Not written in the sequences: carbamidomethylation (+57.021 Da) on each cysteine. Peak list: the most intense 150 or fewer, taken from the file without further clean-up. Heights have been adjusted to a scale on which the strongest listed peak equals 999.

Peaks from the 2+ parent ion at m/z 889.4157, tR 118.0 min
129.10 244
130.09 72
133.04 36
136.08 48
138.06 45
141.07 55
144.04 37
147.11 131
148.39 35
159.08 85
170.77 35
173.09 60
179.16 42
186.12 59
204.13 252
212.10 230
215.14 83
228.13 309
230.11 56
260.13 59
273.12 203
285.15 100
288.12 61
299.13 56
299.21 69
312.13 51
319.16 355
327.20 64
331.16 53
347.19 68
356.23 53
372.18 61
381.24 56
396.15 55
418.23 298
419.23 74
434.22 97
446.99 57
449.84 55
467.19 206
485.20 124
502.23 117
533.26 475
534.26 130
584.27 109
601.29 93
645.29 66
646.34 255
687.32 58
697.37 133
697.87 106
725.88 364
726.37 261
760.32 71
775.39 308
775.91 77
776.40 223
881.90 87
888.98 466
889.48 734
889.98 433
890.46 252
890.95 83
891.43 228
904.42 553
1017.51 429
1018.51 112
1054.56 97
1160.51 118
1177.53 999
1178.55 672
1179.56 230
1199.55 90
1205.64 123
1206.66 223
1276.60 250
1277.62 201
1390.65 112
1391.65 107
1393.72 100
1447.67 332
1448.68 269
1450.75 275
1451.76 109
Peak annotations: y1 = 147.11, y2 = 204.13, y3 = 319.16, y4 = 418.23, y5 = 533.26, y6 = 646.34, y7 = 775.39, y8 = 904.42, y9 = 1017.51, y10 = 1177.53, y11 = 1276.60, y12 = 1390.65, y13 = 1447.67, b2 = 159.08, b3 = 230.11, b4 = 331.16, b6 = 502.23, b7 = 601.29, y1-H2O = 129.10, y1-NH3 = 130.09, y2-H2O = 186.12, y10-NH3 = 1160.51, y12-NH3++ = 687.32, b2-H2O = 141.07, b3-H2O = 212.10, b6-NH3 = 485.20, b7-NH3 = 584.27, internal-AT = 173.09, internal-TGN = 273.12, immonium C(cam) = 133.04, y4 iso1 = 419.23, y7 iso1 = 776.40, y9 iso1 = 1018.51, y12 iso1 = 1391.65, y13 iso1 = 1448.68
Interpretation: ASATGNVCIEEIDVDGK
Confidence: 99%
Modifications: only the fixed ones
Chemical formula: C72H120N20O30S
Precursor error: -1.8 ppm
From protein: Lamin-B1 (LMNB1, P20700)
Taxon: Homo sapiens
Observed mass: 1776.817 Da

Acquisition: Source organism: Homo sapiens. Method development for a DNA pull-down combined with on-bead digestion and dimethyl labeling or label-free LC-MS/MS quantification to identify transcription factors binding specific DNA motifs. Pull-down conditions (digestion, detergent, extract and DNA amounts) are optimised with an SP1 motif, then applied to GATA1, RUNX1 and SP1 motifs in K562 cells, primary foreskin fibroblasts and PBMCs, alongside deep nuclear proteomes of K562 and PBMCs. The sample: material: peripheral blood mononuclear cell nuclear extract; treatment: none (nuclear proteome); extract: nuclear extract, FASP digest; method: label-free, SAX fractionation; fraction: SAX pH 6. MS/MS fragmentation: HCD.